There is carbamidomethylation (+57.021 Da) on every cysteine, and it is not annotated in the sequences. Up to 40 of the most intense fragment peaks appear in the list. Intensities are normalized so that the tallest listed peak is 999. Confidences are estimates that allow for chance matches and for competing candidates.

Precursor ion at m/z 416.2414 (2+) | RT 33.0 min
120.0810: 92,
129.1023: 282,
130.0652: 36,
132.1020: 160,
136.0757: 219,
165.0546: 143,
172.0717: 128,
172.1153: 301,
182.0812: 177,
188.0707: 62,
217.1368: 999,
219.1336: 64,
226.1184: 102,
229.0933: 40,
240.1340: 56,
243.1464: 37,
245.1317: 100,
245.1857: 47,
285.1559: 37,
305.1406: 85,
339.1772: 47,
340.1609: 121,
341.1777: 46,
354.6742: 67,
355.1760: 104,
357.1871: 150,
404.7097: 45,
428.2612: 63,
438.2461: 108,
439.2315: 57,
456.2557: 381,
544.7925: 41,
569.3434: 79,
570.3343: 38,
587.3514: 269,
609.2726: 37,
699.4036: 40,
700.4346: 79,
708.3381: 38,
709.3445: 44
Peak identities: 217.1368 a2+; 456.2557 int(AREV); 587.3514 y5+; 132.1020 y1+; 357.1871 int(ARE); 245.1317 b2+; 700.4346 y6+; 569.3434 y5-H2O+; 339.1772 int(ARE-H2O); 570.3343 y5-NH3+
Peptide: MLAREVL
Assignment confidence: tentative
Neutral mass: 830.468 Da

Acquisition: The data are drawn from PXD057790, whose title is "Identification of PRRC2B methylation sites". The sample derives from Homo sapiens. Experimental condition: strain: HEK 293T; extract: chymotrypsin digest. Digestion enzyme: chymotrypsin. Peptides were fragmented with HCD and the spectra were recorded on Q Exactive.